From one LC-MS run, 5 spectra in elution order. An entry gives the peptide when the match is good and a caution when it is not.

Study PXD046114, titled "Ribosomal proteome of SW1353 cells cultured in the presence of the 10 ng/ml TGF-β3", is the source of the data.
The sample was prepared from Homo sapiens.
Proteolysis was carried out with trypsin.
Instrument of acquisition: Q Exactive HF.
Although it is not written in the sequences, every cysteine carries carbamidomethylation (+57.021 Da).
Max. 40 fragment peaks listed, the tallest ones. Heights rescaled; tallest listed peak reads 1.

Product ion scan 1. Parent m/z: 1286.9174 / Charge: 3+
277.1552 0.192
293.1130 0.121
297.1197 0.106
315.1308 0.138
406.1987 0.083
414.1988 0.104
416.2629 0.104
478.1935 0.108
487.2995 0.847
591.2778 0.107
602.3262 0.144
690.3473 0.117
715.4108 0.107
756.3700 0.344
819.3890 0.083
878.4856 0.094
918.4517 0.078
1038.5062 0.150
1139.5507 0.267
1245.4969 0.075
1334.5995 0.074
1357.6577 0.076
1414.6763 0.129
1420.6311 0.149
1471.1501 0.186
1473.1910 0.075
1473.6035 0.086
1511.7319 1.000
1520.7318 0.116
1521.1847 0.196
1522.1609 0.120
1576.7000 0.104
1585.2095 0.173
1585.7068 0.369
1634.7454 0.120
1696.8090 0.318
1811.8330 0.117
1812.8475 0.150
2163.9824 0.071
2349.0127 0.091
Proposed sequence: IYEGQVEVTGDEYNVESIDGQPGAFTCYLDAGLAR + a sodium ion in place of a proton (+21.982 Da) (site open) 90%
Protein: Large ribosomal subunit protein uL18 (RPL5, P46777) | Measured neutral mass: 3857.730 Da
Peak assignments: 277.1552 is b2; 293.1130 is int(YE); 297.1197 is int(EGQ-H2O); 315.1308 is int(EGQ); 406.1987 is b3; 414.1988 is int(EGQV); 416.2629 is y4; 478.1935 is int(YEGQ); 487.2995 is y5; 591.2778 is b5; 602.3262 is y6; 690.3473 is b6; 715.4108 is y7; 756.3700 is y14 2+; 819.3890 is b7; 918.4517 is b8; 1038.5062 is y9; 1139.5507 is y10; 1334.5995 is y24 2+; 1357.6577 is y12; 1414.6763 is y13; 1420.6311 is y26 2+; 1471.1501 is y27 2+; 1511.7319 is y14; 1576.7000 is y29-NH3 2+; 1585.2095 is y29 2+; 1585.7068 is y29 2+ isotope; 1634.7454 is y30 2+; 1696.8090 is y16; 1811.8330 is y17; 1812.8475 is y17 isotope

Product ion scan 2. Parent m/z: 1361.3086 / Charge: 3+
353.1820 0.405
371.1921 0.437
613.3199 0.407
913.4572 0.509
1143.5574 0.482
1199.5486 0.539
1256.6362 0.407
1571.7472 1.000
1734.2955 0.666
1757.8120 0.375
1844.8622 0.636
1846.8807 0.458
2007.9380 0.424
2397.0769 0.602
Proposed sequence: LGALEEPDMTGQLVDLPEYYSWGEELTETQHMIQR isolated at M+3 70% / LGALEEPDMTGQ(+0.98)LVDLPEYYSWGEELTETQHMIQR isolated at M+2 15%
Protein: Superkiller complex protein 2 (SKIC2, Q15477) | Measured neutral mass: 4080.904 Da (M+3 peak)
Peak assignments for the leading candidate: 371.1921 is int(GALE); 613.3199 is b6; 913.4572 is y7; 1143.5574 is y9; 1256.6362 is y10; 1571.7472 is y13; 1757.8120 is y14; 1844.8622 is y15; 2007.9380 is y16; 2397.0769 is y19

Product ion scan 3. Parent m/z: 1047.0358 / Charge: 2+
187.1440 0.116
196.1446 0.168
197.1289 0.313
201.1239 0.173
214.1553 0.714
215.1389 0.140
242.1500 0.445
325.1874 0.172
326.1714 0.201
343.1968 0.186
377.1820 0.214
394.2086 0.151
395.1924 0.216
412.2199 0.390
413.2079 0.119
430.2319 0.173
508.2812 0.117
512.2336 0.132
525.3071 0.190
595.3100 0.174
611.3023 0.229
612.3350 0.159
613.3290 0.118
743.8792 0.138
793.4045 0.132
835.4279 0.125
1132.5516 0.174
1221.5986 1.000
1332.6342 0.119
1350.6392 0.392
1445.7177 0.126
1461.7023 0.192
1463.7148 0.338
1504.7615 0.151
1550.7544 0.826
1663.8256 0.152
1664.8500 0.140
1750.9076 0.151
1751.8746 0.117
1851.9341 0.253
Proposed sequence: QITSISIEPGVEVEVTIADA + a sodium ion in place of a proton (+21.982 Da) (site open) 40%
Measured neutral mass: 2092.057 Da
Peak assignments: 187.1440 is int(IT-CO); 197.1289 is int(IT-H2O); 201.1239 is int(SI); 214.1553 is a2; 215.1389 is int(IT); 242.1500 is b2; 325.1874 is b3-H2O; 326.1714 is b3-NH3; 343.1968 is b3; 412.2199 is b4-H2O; 413.2079 is b4-NH3; 430.2319 is b4; 525.3071 is b5-H2O; 612.3350 is b6-H2O; 613.3290 is b6-NH3; 1221.5986 is y12; 1332.6342 is y13-H2O; 1350.6392 is y13; 1445.7177 is y14-H2O; 1463.7148 is y14; 1504.7615 is b14; 1550.7544 is y15; 1663.8256 is y16; 1851.9341 is y18

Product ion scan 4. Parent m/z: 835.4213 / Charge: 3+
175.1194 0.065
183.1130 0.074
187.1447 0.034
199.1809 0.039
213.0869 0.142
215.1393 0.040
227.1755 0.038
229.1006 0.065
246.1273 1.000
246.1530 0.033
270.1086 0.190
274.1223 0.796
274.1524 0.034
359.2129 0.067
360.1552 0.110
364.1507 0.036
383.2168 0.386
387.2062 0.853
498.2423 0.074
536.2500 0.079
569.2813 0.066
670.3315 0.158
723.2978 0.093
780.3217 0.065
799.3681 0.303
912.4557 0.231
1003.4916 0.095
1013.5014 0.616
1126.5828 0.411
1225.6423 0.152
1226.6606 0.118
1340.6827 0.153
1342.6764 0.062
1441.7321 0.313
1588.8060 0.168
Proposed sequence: CLLLGPDFFTDVITIETADHAR 99%
Chemical formula: C112H174N28O35S | Precursor error: +0.1 ppm | Backbone bonds with an ion: 16 of 21 | Protein: Major vault protein (MVP, Q14764) | Measured neutral mass: 2503.242 Da | Residues the ladder does not order: C1-L2, L4-F8
Peak assignments: 175.1194 is y1; 187.1447 is int(IT-CO); 199.1809 is int(LL-CO); 213.0869 is int(PD); 215.1393 is int(IT); 227.1755 is int(LL); 246.1273 is a2; 246.1530 is y2; 270.1086 is int(GPD); 274.1223 is b2; 359.2129 is a3; 360.1552 is int(PDF); 364.1507 is int(FTD); 383.2168 is y3; 387.2062 is b3; 498.2423 is y4; 569.2813 is y5; 670.3315 is y6; 723.2978 is int(PDFFTD); 799.3681 is y7; 912.4557 is y8; 1013.5014 is y9; 1126.5828 is y10; 1225.6423 is y11; 1340.6827 is y12; 1441.7321 is y13; 1588.8060 is y14

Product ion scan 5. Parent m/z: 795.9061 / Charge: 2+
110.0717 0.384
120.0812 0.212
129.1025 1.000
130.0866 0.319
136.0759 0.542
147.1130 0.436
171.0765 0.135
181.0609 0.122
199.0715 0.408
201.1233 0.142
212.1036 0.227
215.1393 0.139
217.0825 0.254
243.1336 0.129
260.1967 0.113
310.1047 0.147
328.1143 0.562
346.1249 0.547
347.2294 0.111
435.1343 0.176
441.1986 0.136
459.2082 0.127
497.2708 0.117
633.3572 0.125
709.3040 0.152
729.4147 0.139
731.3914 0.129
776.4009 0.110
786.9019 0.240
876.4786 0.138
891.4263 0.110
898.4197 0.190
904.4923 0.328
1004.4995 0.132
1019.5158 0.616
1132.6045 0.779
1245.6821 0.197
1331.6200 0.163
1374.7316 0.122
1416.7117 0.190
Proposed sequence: ESEIIDFFLGASLK, carrying a sodium ion in place of a proton (+21.982 Da) at an undetermined site 90%
Protein: Small ribosomal subunit protein uS5 (RPS2, P15880) | Measured neutral mass: 1589.798 Da
Peak assignments: 120.0812 is immonium F; 129.1025 is y1-H2O; 130.0866 is y1-NH3; 147.1130 is y1; 199.0715 is b2-H2O; 201.1233 is int(SL); 215.1393 is int(EI-CO); 217.0825 is b2; 243.1336 is int(EI); 260.1967 is y2; 328.1143 is b3-H2O; 346.1249 is b3; 347.2294 is y3; 441.1986 is b4-H2O; 459.2082 is b4; 709.3040 is b6; 731.3914 is y13 2+; 786.9019 is p-H2O 2+; 1019.5158 is y9; 1132.6045 is y10; 1245.6821 is y11; 1331.6200 is b12; 1374.7316 is y12